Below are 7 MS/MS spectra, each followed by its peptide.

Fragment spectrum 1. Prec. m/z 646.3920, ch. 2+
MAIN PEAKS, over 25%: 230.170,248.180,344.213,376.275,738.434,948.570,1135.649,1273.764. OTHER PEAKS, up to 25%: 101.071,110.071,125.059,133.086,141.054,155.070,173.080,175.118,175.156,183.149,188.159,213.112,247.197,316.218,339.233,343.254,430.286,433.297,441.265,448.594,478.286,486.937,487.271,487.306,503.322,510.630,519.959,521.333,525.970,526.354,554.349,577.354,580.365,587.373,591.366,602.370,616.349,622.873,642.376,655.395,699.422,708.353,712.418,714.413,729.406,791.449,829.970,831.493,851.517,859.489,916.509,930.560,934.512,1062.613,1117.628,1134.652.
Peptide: [TMT6plex]-NPITGFGK[TMT6plex]
Certainty: 99%
Precursor mass error: -0.6 ppm
Bond coverage: 7 of 7
Fragment ions:
- 230.170: whole tag
- 344.213: b1
- 948.570: y7
- 738.434: y5
- 376.275: y1
- 316.218: a1
- 433.297: y2
- 554.349: b3
- 441.265: b2
- 580.365: y3
- 526.354: a3
- 851.517: y6
- 655.395: b4
- 831.493: a6
- 712.418: b5
- 930.560: y7-H2O
- 859.489: b6
- 916.509: b7

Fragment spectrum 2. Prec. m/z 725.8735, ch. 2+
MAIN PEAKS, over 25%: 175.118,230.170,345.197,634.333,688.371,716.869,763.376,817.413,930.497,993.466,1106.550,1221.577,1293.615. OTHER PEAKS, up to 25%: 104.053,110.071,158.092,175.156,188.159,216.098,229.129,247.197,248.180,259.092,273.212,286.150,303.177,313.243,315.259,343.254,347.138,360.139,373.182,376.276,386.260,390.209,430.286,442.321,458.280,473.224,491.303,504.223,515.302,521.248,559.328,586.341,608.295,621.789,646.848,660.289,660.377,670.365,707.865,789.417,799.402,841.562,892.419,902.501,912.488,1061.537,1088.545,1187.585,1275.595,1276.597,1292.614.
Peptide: [TMT6plex]-DITEEIMSGAR
Certainty: 99%
Precursor mass error: -0.8 ppm
Bond coverage: 9 of 10
Organism: Mus musculus
Fragment ions:
- 817.413: b5
- 230.170: whole tag
- 345.197: b1
- 1106.550: y10
- 930.497: b6
- 175.118: y1
- 688.371: b4
- 716.869: prec-H2O++
- 993.466: y9
- 634.333: y6
- 763.376: y7
- 458.280: b2
- 789.417: a5
- 892.419: y8
- 158.092: y1-NH3
- 430.286: a2
- 559.328: b3
- 286.150: y3-NH3
- 521.248: y5
- 1061.537: b7
- 360.139: internal TEE
- 373.182: y4-NH3
- 504.223: y5-NH3
- 473.224: internal ITEE
- 229.129: y2-NH3
- 303.177: y3
- 390.209: y4
- 660.377: a4
- 216.098: internal SGA
- 1088.545: y10-H2O
- 912.488: b6-H2O
- 902.501: a6
- 1187.585: b9-H2O
- 259.092: internal EE
- 799.402: b5-H2O
- 347.138: internal MSGA
- 104.053: immonium M
- 670.365: b4-H2O

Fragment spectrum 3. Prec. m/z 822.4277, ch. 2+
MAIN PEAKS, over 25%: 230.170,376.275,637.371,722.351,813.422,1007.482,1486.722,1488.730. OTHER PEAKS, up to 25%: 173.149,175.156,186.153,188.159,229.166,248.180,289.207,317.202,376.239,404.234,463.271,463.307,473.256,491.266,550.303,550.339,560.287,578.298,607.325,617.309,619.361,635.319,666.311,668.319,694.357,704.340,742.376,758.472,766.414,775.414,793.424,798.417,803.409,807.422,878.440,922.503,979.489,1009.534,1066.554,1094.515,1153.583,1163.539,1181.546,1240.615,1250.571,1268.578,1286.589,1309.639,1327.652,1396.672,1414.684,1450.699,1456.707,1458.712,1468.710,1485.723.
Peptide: [TMT6plex]-SSSSGSVGESSSK[TMT6plex]
Certainty: 99%
Precursor mass error: -0.4 ppm
Bond coverage: 11 of 12
Organism: Homo sapiens
Fragment ions:
- 230.170: whole tag
- 722.351: b6
- 813.422: prec-H2O++
- 637.371: y4
- 376.275: y1
- 1007.482: b9
- 317.202: b1
- 694.357: a6
- 463.307: y2
- 550.339: y3
- 404.234: b2
- 635.319: b5
- 578.298: b4
- 491.266: b3
- 922.503: y7
- 878.440: b8
- 289.207: a1
- 1066.554: y9
- 1327.652: y12
- 1153.583: y10
- 376.239: a2
- 550.303: a4
- 1009.534: y8
- 766.414: y5
- 1094.515: b10
- 463.271: a3
- 1240.615: y11
- 704.340: b6-H2O
- 979.489: a9
- 1181.546: b11
- 803.409: b7-H2O
- 1268.578: b12
- 619.361: y4-H2O
- 1163.539: b11-H2O
- 560.287: b4-H2O
- 473.256: b3-H2O
- 617.309: b5-H2O
- 607.325: a5
- 1250.571: b12-H2O
- 1309.639: y12-H2O

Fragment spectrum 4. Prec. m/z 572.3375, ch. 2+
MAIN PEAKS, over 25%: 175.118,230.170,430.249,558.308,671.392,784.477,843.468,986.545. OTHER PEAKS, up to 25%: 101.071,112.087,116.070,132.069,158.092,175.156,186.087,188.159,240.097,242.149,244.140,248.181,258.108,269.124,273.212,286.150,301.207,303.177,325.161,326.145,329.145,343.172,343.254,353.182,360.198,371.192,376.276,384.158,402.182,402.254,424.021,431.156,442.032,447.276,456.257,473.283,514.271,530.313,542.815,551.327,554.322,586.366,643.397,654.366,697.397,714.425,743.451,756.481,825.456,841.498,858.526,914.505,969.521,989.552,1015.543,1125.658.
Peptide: [TMT6plex]-AEQLLGQR
Certainty: 99%
Precursor mass error: -0.5 ppm
Bond coverage: 7 of 7
Organism: Mus musculus
Fragment ions:
- 671.392: b4
- 558.308: b3
- 230.170: whole tag
- 175.118: y1
- 784.477: b5
- 430.249: b2
- 843.468: y7
- 841.498: b6
- 714.425: y6
- 301.207: b1
- 643.397: a4
- 273.212: a1
- 158.092: y1-NH3
- 530.313: a3
- 473.283: y4
- 286.150: y2-NH3
- 586.366: y5
- 360.198: y3
- 186.087: internal GQ
- 343.172: y3-NH3
- 456.257: y4-NH3
- 402.254: a2
- 258.108: internal EQ
- 303.177: y2
- 112.087: immonium R-NH3
- 756.481: a5
- 697.397: y6-NH3
- 101.071: immonium Q
- 353.182: internal EQL-H2O
- 371.192: internal EQL
- 240.097: internal EQ-H2O
- 654.366: b4-NH3
- 242.149: internal QL
- 825.456: y7-H2O

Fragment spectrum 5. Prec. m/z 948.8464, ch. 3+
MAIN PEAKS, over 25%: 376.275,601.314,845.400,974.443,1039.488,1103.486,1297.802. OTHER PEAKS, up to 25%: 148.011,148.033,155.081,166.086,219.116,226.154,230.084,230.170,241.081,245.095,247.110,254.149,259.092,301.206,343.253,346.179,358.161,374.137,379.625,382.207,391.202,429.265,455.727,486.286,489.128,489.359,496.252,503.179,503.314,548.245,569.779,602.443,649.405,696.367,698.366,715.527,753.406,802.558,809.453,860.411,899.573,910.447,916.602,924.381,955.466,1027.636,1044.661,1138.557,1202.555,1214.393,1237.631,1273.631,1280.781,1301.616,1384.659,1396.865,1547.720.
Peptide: [TMT6plex]-AQGDPM[Oxidation]EEVVM[Oxidation]VPGVQNSLLLK[TMT6plex]
Certainty: 99%
Precursor mass error: -0.2 ppm
Bond coverage: 19 of 21
Organism: Mus musculus
Fragment ions:
- 601.314: b4
- 1103.486: b8
- 1297.802: y10
- 974.443: b7
- 845.400: b6
- 376.275: y1
- 1039.488: b8-CH4SO
- 489.359: y2
- 698.366: b5
- 602.443: y3
- 374.137: internal PM[Oxidation]E
- 916.602: y6
- 503.179: internal PM[Oxidation]EE
- 1202.555: b9
- 649.405: y10++
- 1044.661: y7
- 802.558: y5
- 382.207: internal PGVQ
- 247.110: internal VM[Oxidation]
- 245.095: internal PM[Oxidation]
- 715.527: y4
- 230.170: whole tag
- 1138.557: b9-CH4SO
- 1384.659: b11-CH4SO
- 259.092: internal EE
- 155.081: internal PG
- 429.265: b2
- 910.447: b7-CH4SO
- 301.206: b1
- 1301.616: b10
- 1027.636: y7-NH3
- 1237.631: b10-CH4SO
- 1547.720: b12
- 1280.781: y10-NH3
- 899.573: y6-NH3
- 219.116: internal VM[Oxidation]-CO
- 254.149: internal VPG
- 1396.865: y11
- 486.286: b3
- 346.179: internal VVM[Oxidation]
- 241.081: internal EE-H2O
- 358.161: internal EEV
- 1273.631: a10
- 496.252: internal PGVQN

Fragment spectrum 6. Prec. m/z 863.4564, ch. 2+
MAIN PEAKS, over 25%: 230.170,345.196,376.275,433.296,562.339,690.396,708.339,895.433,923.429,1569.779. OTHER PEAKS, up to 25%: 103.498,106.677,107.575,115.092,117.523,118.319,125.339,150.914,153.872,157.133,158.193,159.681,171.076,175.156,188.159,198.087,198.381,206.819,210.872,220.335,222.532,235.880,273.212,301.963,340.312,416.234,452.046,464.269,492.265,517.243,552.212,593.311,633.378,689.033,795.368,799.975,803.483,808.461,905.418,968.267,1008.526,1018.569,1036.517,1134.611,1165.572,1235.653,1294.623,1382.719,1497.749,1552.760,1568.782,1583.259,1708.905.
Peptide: [TMT6plex]-DFTDSQLQEGK[TMT6plex]
Certainty: 99%
Precursor mass error: -0.2 ppm
Bond coverage: 10 of 10
Organism: Mus musculus
Fragment ions:
- 230.170: whole tag
- 345.196: b1
- 708.339: b4
- 433.296: y2
- 690.396: y4
- 562.339: y3
- 923.429: b6
- 376.275: y1
- 895.433: a6
- 1018.569: y7
- 1036.517: b7
- 464.269: a2
- 492.265: b2
- 593.311: b3
- 803.483: y5
- 795.368: b5
- 905.418: b6-H2O

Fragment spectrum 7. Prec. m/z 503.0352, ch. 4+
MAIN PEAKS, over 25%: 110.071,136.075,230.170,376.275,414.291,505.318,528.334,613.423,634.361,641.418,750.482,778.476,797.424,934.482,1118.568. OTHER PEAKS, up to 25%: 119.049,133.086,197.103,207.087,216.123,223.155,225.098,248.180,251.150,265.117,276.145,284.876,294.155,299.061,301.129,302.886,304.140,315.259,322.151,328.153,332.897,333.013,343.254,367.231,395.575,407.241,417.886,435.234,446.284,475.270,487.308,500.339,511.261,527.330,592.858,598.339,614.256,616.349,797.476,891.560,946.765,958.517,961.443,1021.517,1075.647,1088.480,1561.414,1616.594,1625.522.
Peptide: [TMT6plex]-IANLHLPSHYEEK[TMT6plex]
Certainty: 99%
Precursor mass error: -1.5 ppm
Bond coverage: 12 of 12
Organism: Mus musculus
Fragment ions:
- 110.071: immonium H
- 528.334: b3
- 641.418: b4
- 778.476: b5
- 634.361: y3
- 797.424: y4
- 505.318: y2
- 230.170: whole tag
- 136.075: immonium Y
- 376.275: y1
- 750.482: a5
- 1118.568: y7
- 414.291: b2
- 613.423: a4
- 934.482: y5
- 446.284: b6++
- 891.560: b6
- 343.254: b1
- 1021.517: y6
- 223.155: internal LH-CO
- 500.339: a3
- 1075.647: b8
- 616.349: y3-H2O
- 251.150: internal LH
- 487.308: y2-H2O
- 225.098: internal SH
- 315.259: a1
- 304.140: internal PSH-H2O
- 511.261: y6++
- 322.151: internal PSH
- 197.103: internal SH-CO
- 301.129: internal HY
- 614.256: internal PSHYE
- 435.234: internal HLPS
- 598.339: b9-NH3++
- 207.087: internal SH-H2O

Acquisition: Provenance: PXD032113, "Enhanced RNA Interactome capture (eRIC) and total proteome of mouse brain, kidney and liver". Origin (species): Mus musculus. Organ cryosections UV-crosslinked (254 nm) or not, lysed, poly(A) RNPs captured on LNA2.T beads and RNase-eluted; SP3 digestion, TMT10plex labelling, high-pH fractionation; nano-LC C18 on Orbitrap Fusion Lumos, positive DDA. Proteolysis: trypsin. The instrument used was Orbitrap Fusion Lumos.